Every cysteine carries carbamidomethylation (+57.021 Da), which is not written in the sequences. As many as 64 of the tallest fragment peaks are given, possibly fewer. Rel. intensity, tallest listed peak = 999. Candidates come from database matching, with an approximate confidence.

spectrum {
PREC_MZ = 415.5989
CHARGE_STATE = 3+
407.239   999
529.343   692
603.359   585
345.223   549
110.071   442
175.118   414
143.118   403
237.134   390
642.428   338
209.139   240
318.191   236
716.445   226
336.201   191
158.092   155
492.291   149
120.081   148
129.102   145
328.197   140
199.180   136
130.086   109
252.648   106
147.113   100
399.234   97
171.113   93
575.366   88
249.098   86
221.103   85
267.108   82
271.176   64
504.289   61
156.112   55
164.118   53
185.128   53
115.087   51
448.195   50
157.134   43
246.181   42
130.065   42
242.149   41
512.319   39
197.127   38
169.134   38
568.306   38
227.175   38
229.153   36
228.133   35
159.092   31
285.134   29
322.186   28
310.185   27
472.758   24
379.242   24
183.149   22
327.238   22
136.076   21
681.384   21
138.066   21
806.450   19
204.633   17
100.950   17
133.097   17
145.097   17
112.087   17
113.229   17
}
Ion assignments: 175.118 [y1], 345.223 [y3], 529.343 [y5], 642.428 [y6], 237.134 [b2], 336.201 [b3], 407.239 [b4], 504.289 [b5], 252.648 [b5 2+], 603.359 [b6], 716.445 [b7], 158.092 [y1-NH3], 271.176 [y2-NH3], 328.197 [y3-NH3], 399.234 [y4-NH3], 512.319 [y5-NH3], 318.191 [b3-H2O], 209.139 [a2], 379.242 [a4], 575.366 [a6], 143.118 [int. VA-CO], 157.134 [int. IA-CO], 169.134 [int. PV-CO], 171.113 [int. VA], 185.128 [int. IA], 197.127 [int. PV], 199.180 [int. LI-CO], 227.175 [int. LI], 242.149 [int. IAG], 110.071 [immonium H], 112.087 [immonium R-NH3]
Rank 1: HVVAPVLIAGIR, 99%
Precursor mass error: -1.3 ppm
Backbone bonds with an ion: 8 of 11
Observed mass: 1243.775 Da
Residues whose order the peaks leave open: H1-V2, I8-A9, G10-I11

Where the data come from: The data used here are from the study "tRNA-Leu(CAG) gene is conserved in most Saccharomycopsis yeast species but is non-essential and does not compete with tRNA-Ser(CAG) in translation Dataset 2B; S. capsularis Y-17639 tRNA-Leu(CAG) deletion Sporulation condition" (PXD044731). Taxonomy: Saccharomycopsis capsularis. Cleaved with trypsin. Mass spectrometer used: Q Exactive. Fragment peaks have been charge-reduced to 1+ wherever their charge could be determined.